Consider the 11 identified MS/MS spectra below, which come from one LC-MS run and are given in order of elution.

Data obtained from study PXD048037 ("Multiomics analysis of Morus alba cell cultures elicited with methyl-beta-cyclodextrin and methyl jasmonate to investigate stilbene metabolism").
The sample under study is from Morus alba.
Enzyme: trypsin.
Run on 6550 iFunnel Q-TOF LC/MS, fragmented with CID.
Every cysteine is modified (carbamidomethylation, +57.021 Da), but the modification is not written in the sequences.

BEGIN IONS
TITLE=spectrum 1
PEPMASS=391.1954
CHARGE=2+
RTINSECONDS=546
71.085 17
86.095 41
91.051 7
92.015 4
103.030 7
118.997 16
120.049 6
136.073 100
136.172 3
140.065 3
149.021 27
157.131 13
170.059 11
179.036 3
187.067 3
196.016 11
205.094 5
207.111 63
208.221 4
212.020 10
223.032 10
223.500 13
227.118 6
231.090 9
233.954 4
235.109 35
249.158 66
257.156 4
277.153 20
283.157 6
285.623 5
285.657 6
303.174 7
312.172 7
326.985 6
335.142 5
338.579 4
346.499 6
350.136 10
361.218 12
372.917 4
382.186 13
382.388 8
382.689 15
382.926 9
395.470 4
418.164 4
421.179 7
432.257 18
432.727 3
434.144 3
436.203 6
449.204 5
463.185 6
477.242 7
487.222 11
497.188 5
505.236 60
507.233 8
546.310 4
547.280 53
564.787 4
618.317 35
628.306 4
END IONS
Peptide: YADASVR
Probability: 0.85
Could also be: none of these (confidence 0.15)
Annotated peaks:
mz,ion
361.218,y3
432.257,y4
547.280,y5
618.317,y6
235.109,b2
350.136,b3
421.179,b4
257.156,y2-17
207.111,a2
382.186,parent-18^2+
382.689,parent-17^2+
136.073,imm Y

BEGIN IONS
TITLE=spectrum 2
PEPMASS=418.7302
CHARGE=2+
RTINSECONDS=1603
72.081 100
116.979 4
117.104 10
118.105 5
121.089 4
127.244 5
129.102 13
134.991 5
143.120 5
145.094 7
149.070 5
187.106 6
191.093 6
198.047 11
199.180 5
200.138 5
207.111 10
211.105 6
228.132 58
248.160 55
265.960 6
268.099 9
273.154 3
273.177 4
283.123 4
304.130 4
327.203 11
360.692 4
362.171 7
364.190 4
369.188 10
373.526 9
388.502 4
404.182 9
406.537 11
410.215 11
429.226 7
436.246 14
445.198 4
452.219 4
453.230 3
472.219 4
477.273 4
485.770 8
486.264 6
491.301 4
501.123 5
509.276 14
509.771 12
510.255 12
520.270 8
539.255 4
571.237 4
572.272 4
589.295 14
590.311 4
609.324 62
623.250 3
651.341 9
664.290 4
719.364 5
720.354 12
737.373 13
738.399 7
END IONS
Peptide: VQVFDTK
Probability: 0.85
Could also be: none of these (confidence 0.15)
Annotated peaks:
mz,ion
248.160,y2
510.255,y4
609.324,y5
737.373,y6
228.132,b2
327.203,b3
589.295,b5
129.102,y1-18
719.364,y6-18
720.354,y6-17
211.105,b2-17
572.272,b5-17
200.138,a2
410.215,parent-17^2+
362.171,int VFD
72.081,imm V

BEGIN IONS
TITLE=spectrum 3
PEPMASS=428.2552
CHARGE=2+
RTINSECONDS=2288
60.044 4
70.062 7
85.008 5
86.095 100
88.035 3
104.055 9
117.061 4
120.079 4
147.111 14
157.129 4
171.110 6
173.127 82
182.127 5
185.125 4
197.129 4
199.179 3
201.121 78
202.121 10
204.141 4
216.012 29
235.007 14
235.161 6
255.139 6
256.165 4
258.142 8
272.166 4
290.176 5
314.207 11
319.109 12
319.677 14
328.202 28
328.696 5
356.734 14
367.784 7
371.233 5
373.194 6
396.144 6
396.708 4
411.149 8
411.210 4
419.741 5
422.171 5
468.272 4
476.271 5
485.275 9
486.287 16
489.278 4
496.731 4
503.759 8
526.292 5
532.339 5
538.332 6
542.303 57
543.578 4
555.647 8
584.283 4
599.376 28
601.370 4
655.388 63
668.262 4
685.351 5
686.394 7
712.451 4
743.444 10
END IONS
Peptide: SLIGNVPR
Probability: 0.95
Could also be: none in contention
Annotated peaks:
mz,ion
542.303,y5
655.388,y6
328.202,y6^2+
201.121,b2
314.207,b3
371.233,b4
485.275,b5
60.044,a1
173.127,a2
419.741,parent-17^2+
197.129,int VP
70.062,imm P
86.095,imm L/I

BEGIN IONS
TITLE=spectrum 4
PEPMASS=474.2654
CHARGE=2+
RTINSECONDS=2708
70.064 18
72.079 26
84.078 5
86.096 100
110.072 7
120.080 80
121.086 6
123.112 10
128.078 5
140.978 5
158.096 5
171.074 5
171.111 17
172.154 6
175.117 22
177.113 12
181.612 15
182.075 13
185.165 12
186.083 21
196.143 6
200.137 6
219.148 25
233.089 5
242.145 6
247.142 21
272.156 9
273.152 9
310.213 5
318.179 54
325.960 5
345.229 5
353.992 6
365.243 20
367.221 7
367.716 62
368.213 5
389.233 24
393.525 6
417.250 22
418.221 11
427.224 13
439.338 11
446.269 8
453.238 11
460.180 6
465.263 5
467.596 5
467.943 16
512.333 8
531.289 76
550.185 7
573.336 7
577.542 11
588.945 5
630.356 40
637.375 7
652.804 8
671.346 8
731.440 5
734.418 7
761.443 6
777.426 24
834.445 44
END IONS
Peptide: LGFVGEVAR
Probability: 0.90
Could also be: none in contention
Annotated peaks:
mz,ion
175.117,y1
345.229,y3
531.289,y5
630.356,y6
777.426,y7
834.445,y8
171.111,b2
318.179,b3
417.250,b4
465.263,parent-18^2+
219.148,int FV-28
247.142,int FV
72.079,imm V
86.096,imm L/I
120.080,imm F

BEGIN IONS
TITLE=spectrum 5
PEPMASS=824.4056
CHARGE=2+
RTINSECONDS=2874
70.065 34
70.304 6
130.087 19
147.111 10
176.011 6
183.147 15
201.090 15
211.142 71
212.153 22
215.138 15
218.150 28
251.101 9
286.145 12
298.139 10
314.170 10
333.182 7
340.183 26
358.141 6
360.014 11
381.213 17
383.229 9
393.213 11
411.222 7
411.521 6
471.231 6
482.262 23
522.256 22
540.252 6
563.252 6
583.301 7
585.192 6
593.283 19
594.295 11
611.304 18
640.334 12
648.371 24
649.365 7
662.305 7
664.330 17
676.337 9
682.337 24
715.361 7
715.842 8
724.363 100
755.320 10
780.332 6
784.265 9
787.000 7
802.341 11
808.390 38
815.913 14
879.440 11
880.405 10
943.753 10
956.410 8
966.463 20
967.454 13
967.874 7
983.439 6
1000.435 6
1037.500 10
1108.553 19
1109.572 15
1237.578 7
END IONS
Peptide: EAPLEAASACPGIYAK
Probability: 0.99
Could also be: none in contention
Annotated peaks:
mz,ion
147.111,y1
218.150,y2
381.213,y3
648.371,y6
808.390,y7
879.440,y8
966.463,y9
1037.500,y10
1108.553,y11
1237.578,y12
724.363,y14^2+
201.090,b2
298.139,b3
411.222,b4
611.304,b6
682.337,b7
1000.435,b10
130.087,y1-17
715.361,y14-18^2+
715.842,y14-17^2+
393.213,b4-18
522.256,b5-18
593.283,b6-18
664.330,b7-18
383.229,a4
183.147,int PL-28
211.142,int PL
314.170,int LEA
340.183,int PLE
482.262,int PLEAA
70.065,imm P

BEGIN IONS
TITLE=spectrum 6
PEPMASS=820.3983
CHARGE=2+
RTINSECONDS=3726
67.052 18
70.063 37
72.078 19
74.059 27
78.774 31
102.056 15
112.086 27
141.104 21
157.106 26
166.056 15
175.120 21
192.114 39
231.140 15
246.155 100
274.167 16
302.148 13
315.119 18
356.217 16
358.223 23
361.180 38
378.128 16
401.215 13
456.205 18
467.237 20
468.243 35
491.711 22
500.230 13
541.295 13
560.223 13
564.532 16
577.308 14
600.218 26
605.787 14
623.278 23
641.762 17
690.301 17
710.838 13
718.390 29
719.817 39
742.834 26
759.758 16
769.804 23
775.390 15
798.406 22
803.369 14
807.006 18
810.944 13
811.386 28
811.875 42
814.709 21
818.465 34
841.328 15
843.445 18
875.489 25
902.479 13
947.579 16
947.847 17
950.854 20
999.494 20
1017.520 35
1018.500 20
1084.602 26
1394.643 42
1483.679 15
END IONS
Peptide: RPPGYAFIDFDDAR
Probability: 0.90
Could also be: none in contention
Annotated peaks:
mz,ion
175.120,y1
246.155,y2
361.180,y3
623.278,y5
1483.679,y13
902.479,b8
1017.520,b9
1394.643,b12
157.106,y1-18
999.494,b9-18
811.386,parent-18^2+
811.875,parent-17^2+
378.128,int DFD
70.063,imm P
112.086,imm R-17

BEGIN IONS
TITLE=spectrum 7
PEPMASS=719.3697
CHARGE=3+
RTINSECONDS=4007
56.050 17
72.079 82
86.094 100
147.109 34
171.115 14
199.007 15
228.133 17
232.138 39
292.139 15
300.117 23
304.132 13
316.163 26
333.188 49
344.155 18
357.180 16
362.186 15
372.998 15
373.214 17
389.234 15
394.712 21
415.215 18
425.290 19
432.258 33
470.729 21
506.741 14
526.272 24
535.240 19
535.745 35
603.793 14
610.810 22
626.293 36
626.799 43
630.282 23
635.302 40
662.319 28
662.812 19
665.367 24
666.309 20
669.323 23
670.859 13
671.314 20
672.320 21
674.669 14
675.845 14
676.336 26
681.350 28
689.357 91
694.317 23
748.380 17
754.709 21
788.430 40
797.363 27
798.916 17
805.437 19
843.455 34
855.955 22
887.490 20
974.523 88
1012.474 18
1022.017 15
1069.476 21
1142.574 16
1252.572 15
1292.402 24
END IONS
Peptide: MMLAHAASAQGISVVEQVTGR
Probability: 0.90
Could also be: none in contention
Annotated peaks:
mz,ion
232.138,y2
333.188,y3
432.258,y4
689.357,y6
788.430,y7
394.712,y7^2+
887.490,y8
974.523,y9
1012.474,b10
506.741,b10^2+
1069.476,b11
535.240,b11^2+
635.302,b13^2+
316.163,y3-17
672.320,y6-17
1252.572,b13-17
626.293,b13-18^2+
626.799,b13-17^2+
675.845,b14-18^2+
676.336,b14-17^2+
228.133,int QV
344.155,int SAQG
415.215,int SVVE
72.079,imm V
86.094,imm L/I

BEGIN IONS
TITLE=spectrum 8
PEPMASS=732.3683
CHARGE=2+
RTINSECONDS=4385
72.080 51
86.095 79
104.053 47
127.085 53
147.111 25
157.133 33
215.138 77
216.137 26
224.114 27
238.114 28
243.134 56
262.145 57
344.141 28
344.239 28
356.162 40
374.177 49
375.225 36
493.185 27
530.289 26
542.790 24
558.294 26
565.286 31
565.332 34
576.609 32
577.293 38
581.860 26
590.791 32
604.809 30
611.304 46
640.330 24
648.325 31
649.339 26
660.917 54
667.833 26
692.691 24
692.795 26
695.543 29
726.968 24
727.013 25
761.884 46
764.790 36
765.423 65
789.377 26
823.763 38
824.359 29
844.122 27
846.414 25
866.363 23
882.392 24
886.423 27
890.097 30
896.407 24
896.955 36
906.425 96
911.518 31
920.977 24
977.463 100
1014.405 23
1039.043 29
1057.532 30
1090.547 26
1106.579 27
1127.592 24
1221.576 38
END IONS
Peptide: ELMLAEEAAMLDK
Probability: 0.90
Could also be: none in contention
Annotated peaks:
mz,ion
147.111,y1
375.225,y3
577.293,y5
906.425,y8
977.463,y9
1090.547,y10
1221.576,y11
611.304,y11^2+
667.833,y12^2+
243.134,b2
374.177,b3
558.294,b5
356.162,b3-18
215.138,a2
86.095,imm L/I
104.053,imm M

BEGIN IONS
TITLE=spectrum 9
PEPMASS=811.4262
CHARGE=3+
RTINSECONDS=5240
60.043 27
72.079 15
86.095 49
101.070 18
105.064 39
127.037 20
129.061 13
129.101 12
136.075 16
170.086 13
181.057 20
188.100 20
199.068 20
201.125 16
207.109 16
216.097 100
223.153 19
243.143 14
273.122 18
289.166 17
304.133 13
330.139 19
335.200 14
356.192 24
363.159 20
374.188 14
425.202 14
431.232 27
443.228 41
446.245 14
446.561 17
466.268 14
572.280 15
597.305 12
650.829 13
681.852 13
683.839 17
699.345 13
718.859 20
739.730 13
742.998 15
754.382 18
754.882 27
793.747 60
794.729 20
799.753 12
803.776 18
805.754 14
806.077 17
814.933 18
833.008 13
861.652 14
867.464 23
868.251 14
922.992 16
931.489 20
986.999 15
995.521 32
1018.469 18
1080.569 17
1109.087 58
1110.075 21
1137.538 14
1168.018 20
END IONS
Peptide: SQGGIQQLLAAEQEAQHIVNAAR
Probability: 0.90
Could also be: none in contention
Annotated peaks:
mz,ion
431.232,y4
718.859,y13^2+
754.382,y14^2+
867.464,y16^2+
931.489,y17^2+
995.521,y18^2+
1080.569,y20^2+
1109.087,y21^2+
739.730,y21^3+
216.097,b2
273.122,b3
330.139,b4
443.228,b5
699.345,b7
446.245,y8-17^2+
922.992,y17-17^2+
986.999,y18-17^2+
199.068,b2-17
188.100,a2
805.754,parent-17^3+
356.192,int QGGI
72.079,imm V
86.095,imm L/I
101.070,imm Q
754.882,y14^2+ iso1

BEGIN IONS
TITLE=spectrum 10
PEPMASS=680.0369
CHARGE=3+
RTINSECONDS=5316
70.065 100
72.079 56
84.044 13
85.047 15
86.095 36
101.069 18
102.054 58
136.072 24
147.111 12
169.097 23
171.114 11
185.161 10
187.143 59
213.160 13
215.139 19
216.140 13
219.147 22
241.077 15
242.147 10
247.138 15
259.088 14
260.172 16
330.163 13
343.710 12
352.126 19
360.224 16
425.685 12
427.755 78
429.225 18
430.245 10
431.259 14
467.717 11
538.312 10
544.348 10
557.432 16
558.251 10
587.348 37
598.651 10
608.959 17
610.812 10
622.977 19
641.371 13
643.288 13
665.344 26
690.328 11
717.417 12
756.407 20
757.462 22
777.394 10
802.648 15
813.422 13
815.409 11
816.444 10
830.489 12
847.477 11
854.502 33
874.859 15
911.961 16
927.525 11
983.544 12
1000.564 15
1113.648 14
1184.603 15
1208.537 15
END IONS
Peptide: VLTDLVDGLEEPAVAVELR
Probability: 0.90
Could also be: none in contention
Annotated peaks:
mz,ion
587.348,y5
343.710,y6^2+
854.502,y8
427.755,y8^2+
983.544,y9
213.160,b2
756.407,b7
813.422,b8
1184.603,b11
185.161,a2
242.147,int AVA
330.163,int LTD
70.065,imm P
72.079,imm V
84.044,imm E-18
86.095,imm L/I
102.054,imm E
Likely co-fragmented peptide: VFLAIIEDLQAK (2+), giving y1 147.111, b3 360.224, b4 431.259, b5 544.348, y7 816.444, y9 1000.564, y10 1113.648

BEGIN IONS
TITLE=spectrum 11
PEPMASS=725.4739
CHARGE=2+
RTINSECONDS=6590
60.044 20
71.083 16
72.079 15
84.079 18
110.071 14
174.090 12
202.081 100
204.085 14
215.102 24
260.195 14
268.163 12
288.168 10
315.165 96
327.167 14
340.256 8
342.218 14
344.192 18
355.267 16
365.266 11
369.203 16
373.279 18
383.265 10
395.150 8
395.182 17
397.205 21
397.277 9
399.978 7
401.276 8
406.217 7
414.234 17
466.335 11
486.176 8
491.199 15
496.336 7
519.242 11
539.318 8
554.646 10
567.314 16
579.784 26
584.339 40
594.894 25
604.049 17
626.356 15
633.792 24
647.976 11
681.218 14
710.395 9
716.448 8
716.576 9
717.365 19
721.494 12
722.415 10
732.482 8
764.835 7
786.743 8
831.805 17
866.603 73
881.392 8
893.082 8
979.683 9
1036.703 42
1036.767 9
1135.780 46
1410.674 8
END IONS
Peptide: SNIVGLPVALLLLK
Probability: 0.99
Could also be: none in contention
Annotated peaks:
mz,ion
260.195,y2
373.279,y3
866.603,y8
979.683,y9
1036.703,y10
1135.780,y11
202.081,b2
315.165,b3
414.234,b4
584.339,b6
355.267,y3-18
397.205,b4-17
567.314,b6-17
60.044,a1
174.090,a2
268.163,int GLP
340.256,int LLL
383.265,int IVGL
397.277,int VALL
72.079,imm V
84.079,imm K-17